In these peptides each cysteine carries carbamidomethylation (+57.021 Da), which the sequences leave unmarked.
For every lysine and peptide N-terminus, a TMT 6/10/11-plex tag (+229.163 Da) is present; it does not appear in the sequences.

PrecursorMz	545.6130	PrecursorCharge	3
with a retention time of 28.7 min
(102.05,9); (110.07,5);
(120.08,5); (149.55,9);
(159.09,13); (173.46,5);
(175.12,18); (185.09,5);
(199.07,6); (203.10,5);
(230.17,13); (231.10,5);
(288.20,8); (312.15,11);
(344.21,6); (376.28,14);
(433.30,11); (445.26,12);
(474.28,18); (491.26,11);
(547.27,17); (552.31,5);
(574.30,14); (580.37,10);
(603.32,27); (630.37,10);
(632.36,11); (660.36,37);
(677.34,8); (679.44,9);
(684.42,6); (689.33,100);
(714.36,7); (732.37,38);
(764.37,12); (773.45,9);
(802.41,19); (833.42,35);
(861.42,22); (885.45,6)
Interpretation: NTEDLTEEWLR (0.99)
Formula: C68[13C]4H112N17[15N]O25
Calculated monoisotopic mass: 1633.8151 Da
Mass error: +1.3 ppm
Share of listed intensity explained: 60%
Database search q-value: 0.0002
Protein: Glia maturation factor beta (GMFB, P60983)
Protein positions: 125-135
Taxon: Homo sapiens
Neutral mass: 1633.817 Da
Order taken from the database: none
Marked peaks:
  175.12 y1
  288.20 y2
  474.28 y3
  603.32 y4
  732.37 y5
  833.42 y6
  344.21 b1
  445.26 b2
  574.30 b3
  689.33 b4
  802.41 b5
  714.36 y5-H2O
  885.45 b6-H2O
  203.10 int TE-CO
  231.10 int TE
  102.05 immonium E
  159.09 immonium W
  230.17 whole tag

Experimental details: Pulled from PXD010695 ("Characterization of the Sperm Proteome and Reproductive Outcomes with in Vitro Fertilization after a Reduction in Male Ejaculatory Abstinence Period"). Source organism: Homo sapiens. Conditions of this sample: material: sperm from semen; clinical group: normal. The digestion used trypsin. Recorded with HCD fragmentation (instrument: Orbitrap Fusion).